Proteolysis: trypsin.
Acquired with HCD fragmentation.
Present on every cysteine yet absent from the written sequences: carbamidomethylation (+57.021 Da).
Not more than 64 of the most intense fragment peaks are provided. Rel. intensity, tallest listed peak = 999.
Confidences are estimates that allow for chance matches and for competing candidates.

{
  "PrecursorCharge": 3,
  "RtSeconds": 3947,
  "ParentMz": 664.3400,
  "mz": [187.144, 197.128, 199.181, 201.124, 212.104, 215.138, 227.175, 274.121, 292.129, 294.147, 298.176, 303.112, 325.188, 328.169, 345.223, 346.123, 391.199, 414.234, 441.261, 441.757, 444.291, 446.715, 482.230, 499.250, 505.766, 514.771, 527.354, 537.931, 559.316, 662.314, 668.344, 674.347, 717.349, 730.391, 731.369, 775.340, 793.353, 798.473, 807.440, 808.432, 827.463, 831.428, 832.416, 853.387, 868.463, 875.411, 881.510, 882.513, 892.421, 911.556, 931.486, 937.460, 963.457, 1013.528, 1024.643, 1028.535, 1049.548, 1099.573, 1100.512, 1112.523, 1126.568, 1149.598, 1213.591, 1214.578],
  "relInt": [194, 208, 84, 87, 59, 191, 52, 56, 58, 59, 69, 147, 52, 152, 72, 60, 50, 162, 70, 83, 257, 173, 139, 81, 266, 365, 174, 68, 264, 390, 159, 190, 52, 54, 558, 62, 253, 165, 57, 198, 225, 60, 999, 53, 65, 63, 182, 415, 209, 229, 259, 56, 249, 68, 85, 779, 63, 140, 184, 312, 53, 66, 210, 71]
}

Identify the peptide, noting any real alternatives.
PSSINYMVAPVTGN(deam)DVGIR
Chance of being right: 0.99

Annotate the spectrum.
197.13 -> int(PV) | 201.12 -> int(SI) | 298.18 -> int(PVT) | 345.22 -> y3 | 391.20 -> int(INY) | 444.29 -> y4 | 482.23 -> b5-NH3 | 499.25 -> b5 | 505.77 -> y10-H2O^2 | 514.77 -> y10^2 | 559.32 -> y5 | 662.31 -> b6 | 674.35 -> y6 | 731.37 -> y7 | 775.34 -> b7-H2O | 793.35 -> b7 | 832.42 -> y8 | 892.42 -> b8 | 931.49 -> y9 | 963.46 -> b9 | 1028.54 -> y10 | 1099.57 -> y11